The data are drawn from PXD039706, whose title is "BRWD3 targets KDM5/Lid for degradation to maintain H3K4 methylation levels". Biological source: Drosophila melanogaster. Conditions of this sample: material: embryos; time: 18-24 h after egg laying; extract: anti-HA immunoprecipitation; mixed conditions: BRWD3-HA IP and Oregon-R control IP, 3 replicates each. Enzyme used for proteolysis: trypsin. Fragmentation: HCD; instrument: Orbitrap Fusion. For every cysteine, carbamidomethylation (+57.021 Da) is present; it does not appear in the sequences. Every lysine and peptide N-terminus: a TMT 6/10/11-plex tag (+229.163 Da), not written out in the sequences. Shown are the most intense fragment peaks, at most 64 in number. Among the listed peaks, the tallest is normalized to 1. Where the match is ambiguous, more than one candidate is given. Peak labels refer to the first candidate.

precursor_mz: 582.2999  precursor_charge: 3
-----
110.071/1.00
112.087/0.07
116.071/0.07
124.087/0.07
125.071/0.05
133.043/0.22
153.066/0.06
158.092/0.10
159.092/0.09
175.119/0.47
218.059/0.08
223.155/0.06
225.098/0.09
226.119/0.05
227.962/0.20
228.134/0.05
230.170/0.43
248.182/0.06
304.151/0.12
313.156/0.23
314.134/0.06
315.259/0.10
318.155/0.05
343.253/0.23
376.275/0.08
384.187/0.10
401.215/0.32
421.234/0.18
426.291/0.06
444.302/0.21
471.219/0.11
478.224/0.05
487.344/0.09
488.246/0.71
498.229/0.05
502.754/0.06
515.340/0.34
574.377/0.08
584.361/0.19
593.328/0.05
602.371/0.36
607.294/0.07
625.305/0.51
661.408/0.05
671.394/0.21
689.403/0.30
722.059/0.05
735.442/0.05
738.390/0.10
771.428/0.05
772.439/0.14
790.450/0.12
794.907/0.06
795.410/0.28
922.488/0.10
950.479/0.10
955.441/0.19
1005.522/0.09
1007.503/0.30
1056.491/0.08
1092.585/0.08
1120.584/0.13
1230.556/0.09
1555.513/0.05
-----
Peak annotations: 175.119 [y1], 401.215 [y3], 488.246 [y4], 625.305 [y5], 313.156 [y5^2], 738.390 [y6], 795.410 [y7], 955.441 [y8], 478.224 [y8^2], 1056.491 [y9], 1230.556 [y11], 343.253 [b1], 444.302 [b2], 515.340 [b3], 602.371 [b4], 689.403 [b5], 790.450 [b6], 950.479 [b7], 1007.503 [b8], 1120.584 [b9], 158.092 [y1-NH3], 384.187 [y3-NH3], 471.219 [y4-NH3], 607.294 [y5-H2O], 304.151 [y5-H2O^2], 426.291 [b2-H2O], 584.361 [b4-H2O], 671.394 [b5-H2O], 772.439 [b6-H2O], 315.259 [a1], 487.344 [a3], 574.377 [a4], 661.408 [a5], 922.488 [a7], 1092.585 [a9], 218.059 [internal-CG], 225.098 [internal-HS], 314.134 [internal-SPE], 110.071 [imm H], 112.087 [imm R-NH3], 133.043 [imm C(cam)], 230.170 [tag ion]
Match: LTASSTCGLHSPER (very high)
Calculated mass: 1743.8777 Da
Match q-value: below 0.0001
Species: Drosophila melanogaster
Precursor neutral mass: 1743.878 Da